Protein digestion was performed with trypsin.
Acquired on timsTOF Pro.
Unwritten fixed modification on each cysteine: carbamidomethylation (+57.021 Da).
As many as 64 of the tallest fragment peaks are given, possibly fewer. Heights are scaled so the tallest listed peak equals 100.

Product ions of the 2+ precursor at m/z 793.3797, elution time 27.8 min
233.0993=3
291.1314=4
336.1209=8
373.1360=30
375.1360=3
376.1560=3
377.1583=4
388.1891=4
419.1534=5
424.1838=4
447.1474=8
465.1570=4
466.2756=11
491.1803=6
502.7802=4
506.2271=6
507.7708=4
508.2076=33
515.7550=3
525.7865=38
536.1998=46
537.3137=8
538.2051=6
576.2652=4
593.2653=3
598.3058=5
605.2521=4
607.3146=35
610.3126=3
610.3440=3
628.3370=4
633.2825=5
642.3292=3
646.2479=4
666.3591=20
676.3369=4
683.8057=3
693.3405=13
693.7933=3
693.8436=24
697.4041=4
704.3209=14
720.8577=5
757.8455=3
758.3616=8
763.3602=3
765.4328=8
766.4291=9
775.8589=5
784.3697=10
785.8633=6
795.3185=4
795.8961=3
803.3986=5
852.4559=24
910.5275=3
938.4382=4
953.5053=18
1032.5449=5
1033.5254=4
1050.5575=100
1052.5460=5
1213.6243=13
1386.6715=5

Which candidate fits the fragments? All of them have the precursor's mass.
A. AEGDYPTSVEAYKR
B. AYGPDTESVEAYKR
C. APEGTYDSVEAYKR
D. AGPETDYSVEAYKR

A, AEGDYPTSVEAYKR. The b and y ion matches total 13 for A, 8 for B, 6 for C and 6 for D.

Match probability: 99%
Fragment matches:
466.28,y3 +YKR
537.31,y4 +A
666.36,y5 +E
765.43,y6 +V
852.46,y7 +S
953.51,y8 +T
1050.56,y9 +P
525.79,y9++
1213.62,y10 +Y
607.31,y10++
693.34,y12++ +GD
373.14,b4
536.20,b5 +Y
1032.54,y9-H2O
1033.53,y9-NH3
598.31,y10-H2O++
508.21,a5
784.37,precursor-H2O++
336.12,GDY internal